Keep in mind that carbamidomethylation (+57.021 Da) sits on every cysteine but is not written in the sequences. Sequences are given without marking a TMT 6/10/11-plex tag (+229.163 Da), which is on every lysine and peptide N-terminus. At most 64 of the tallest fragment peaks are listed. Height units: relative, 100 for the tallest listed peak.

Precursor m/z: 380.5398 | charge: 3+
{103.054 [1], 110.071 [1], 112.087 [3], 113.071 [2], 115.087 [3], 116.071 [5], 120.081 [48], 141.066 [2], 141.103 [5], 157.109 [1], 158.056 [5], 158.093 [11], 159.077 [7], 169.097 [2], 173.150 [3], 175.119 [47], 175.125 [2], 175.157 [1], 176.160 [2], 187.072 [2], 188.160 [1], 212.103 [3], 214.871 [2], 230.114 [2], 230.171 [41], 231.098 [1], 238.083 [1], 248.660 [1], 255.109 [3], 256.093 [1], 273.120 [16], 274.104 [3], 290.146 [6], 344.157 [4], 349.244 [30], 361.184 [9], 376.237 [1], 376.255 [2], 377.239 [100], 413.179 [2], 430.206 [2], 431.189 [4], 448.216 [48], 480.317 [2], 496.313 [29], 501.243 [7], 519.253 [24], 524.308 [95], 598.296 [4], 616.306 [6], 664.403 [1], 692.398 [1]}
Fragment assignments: 112.09 (imm. R-NH3); 120.08 (imm. F); 141.07 (int AS-H2O); 141.10 (int PA-CO); 157.11 (y1-H2O); 158.09 (y1-NH3); 159.08 (int AS); 169.10 (int PA); 175.12 (y1); 187.07 (int AD); 212.10 (int ASA-H2O); 230.11 (int ASA); 230.17 (intact tag); 256.09 (int SAD-H2O); 273.12 (y2-NH3); 274.10 (int SAD); 290.15 (y2); 344.16 (y3-NH3); 349.24 (a1); 361.18 (y3); 377.24 (b1); 430.21 (y4-H2O); 431.19 (y4-NH3); 448.22 (y4); 496.31 (a2); 501.24 (y5-H2O); 519.25 (y5); 524.31 (b2); 598.30 (y6-H2O); 616.31 (y6); 664.40 (a4); 692.40 (b4)
Leading candidate: FFPASADR (0.99)
PTMs: only the fixed ones; Formula: C50[13C]4H79N12[15N]O14; Organism: Homo sapiens; Precursor neutral mass: 1138.598 Da; Stretches of unproven order: none

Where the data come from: Material from Homo sapiens was analysed. Recorded for this sample: strain: iPSC line with NKX2-1 GFP and SFTPC tdTomato reporters; material: iPSC-derived alveolar epithelial type 2 cells; genotype: doxycycline-inducible KRAS G12D in AAVS1; extract: whole proteome; tmt mix: doxycycline vs vehicle. Digested with trypsin. Note that the instrument was Q Exactive HF-X. Note that fragments of known charge are reported as if singly charged.